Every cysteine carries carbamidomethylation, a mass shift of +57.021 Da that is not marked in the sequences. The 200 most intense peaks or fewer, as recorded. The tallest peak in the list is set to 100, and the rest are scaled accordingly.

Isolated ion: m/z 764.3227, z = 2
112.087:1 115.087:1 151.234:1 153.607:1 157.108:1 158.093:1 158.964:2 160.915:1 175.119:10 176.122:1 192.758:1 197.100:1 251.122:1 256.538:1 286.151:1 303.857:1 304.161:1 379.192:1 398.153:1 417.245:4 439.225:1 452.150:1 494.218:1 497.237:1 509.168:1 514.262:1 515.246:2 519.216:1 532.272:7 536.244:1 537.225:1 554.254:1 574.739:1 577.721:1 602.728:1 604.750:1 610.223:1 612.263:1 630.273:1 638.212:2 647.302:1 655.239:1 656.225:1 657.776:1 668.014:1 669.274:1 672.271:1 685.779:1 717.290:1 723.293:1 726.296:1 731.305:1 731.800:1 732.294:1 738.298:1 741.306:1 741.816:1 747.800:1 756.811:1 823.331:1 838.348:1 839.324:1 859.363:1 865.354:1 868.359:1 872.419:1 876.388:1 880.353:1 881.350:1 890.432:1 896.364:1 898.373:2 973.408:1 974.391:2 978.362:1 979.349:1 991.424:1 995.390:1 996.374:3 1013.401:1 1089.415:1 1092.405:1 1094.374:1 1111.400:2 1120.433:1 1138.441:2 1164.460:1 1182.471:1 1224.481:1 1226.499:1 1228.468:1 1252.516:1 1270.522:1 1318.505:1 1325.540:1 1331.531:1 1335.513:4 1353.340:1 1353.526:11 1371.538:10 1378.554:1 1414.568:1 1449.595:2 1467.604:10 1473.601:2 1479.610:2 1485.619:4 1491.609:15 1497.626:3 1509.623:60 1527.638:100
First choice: GGSGGGGGESRDDIER with a sodium ion in place of a proton (+21.982 Da) (unlocalised)
Match probability: 0.40
Lower-ranked matches: none
Annotation:
112.087,Imm-R-NH3
157.108,y1-H2O
158.093,y1-NH3
175.119,y1
176.122,y1 isotope
286.151,y2-H2O
304.161,y2
417.245,y3
514.262,y4-H2O
515.246,y4-NH3
532.272,y4
610.223,a9
630.273,y5-NH3
638.212,b9
647.302,y5
872.419,y7-H2O
881.350,b11
890.432,y7
978.362,b12-H2O
979.349,b12-NH3
996.374,b12
1094.374,b13-NH3
1111.400,b13
1224.481,b14
1252.516,y12-NH3
1325.540,a15
1335.513,b15-H2O
1353.526,b15
1527.638,precursor

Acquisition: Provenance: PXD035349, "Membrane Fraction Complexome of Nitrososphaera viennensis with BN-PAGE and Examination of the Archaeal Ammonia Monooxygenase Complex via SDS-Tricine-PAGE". The sample under study is from Nitrososphaera viennensis EN76. Conditions of this sample: strain: EN76; material: membrane fraction; medium: freshwater medium with ammonium chloride and pyruvate; setting: continuous bioreactor culture; extract: n-dodecyl-beta-D-maltoside solubilised membrane proteins, gel bands. The peptides come from proteins digested with trypsin. MS/MS acquired on Q Exactive HF. Peaks come from MaxQuant's processed lists, in which most multiply charged fragments are given as 1+.